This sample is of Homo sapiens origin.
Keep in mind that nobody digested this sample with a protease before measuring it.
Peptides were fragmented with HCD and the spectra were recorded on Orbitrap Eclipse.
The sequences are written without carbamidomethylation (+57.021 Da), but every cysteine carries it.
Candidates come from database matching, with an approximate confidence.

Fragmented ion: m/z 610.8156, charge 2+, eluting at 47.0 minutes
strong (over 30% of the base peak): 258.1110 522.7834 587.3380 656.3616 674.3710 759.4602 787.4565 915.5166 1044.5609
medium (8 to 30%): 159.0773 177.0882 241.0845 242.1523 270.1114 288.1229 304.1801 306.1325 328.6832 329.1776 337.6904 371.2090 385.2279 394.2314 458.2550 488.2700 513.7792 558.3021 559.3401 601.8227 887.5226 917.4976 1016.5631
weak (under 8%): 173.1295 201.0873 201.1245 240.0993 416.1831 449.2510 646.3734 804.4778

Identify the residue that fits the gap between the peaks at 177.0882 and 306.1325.
The gap equals 129.0443 and corresponds to glutamate (E), which has a residue mass of 129.0426.

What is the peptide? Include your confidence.
RFPSVSLQEAS - near certain

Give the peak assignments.
y2-18 = 159.0773, internal SL-28 = 173.1295, y2 = 177.0882, internal SL = 201.1245, internal QE-18 = 240.0993, internal LQ = 242.1523, internal QE = 258.1110, y3-18 = 288.1229, b2 = 304.1801, y3 = 306.1325, b6-18^2+ = 328.6832, b6-17^2+ = 329.1776, b6^2+ = 337.6904, b7-18^2+ = 385.2279, b7^2+ = 394.2314, y4-18 = 416.1831, b4 = 488.2700, b9-18^2+ = 513.7792, b9^2+ = 522.7834, b10^2+ = 558.3021, a5 = 559.3401, b5 = 587.3380, precursor-18^2+ = 601.8227, a6 = 646.3734, b6-18 = 656.3616, b6 = 674.3710, a7 = 759.4602, b7 = 787.4565, a8 = 887.5226, b8 = 915.5166, a9 = 1016.5631, b9 = 1044.5609

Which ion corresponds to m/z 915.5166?
m/z 915.5166 is identified as b8, representing the first 8 residues (RFPSVSLQ), charge 1+.

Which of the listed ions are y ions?
y2 and y3.